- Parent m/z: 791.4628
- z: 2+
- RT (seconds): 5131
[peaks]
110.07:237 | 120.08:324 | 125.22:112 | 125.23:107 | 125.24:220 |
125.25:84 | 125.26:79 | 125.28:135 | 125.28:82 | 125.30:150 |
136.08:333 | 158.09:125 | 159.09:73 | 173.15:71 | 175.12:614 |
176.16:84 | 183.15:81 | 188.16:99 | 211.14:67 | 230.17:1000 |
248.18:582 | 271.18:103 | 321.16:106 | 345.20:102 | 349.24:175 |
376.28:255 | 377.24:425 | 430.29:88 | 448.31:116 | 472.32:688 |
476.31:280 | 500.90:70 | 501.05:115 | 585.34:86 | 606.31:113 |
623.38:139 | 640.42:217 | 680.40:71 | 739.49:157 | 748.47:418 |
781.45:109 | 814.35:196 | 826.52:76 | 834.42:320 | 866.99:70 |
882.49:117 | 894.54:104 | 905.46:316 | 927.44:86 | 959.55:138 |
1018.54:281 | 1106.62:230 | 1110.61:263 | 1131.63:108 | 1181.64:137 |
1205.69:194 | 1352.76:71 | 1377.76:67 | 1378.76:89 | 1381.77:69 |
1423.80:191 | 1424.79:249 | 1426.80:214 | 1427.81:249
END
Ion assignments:
- 120.08: F immonium
- 158.09: y1-NH3
- 175.12: y1
- 230.17: intact tag
- 271.18: y2-NH3
- 349.24: a1
- 377.24: b1
- 448.31: a2
- 472.32: y4
- 476.31: b2
- 623.38: b3
- 680.40: b4
- 781.45: b5
- 882.49: b6
- 959.55: y9
- 1106.62: y10
- 1110.61: b8
- 1181.64: b9
- 1205.69: y11
Top hit: [TMT6plex]-FVFGTTIDAILR
Confidence in the match: secure
Mods: a TMT 6/10/11-plex tag on the N-terminus | Molecular formula: C72[13C]4H121N16[15N]O19 | Backbone bonds with an ion: 9 of 11 | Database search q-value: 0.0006 | From protein: Thrombospondin-1 (thbs1b, A0A8C4ZKN4) | Observed mass: 1580.911 Da

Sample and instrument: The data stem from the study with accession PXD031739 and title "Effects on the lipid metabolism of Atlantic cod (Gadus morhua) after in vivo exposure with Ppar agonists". Sample organism: Gadus morhua. Experimental condition: material: liver. Enzyme used for proteolysis: trypsin. The fragmentation method was HCD, and the measurements were made on Q Exactive.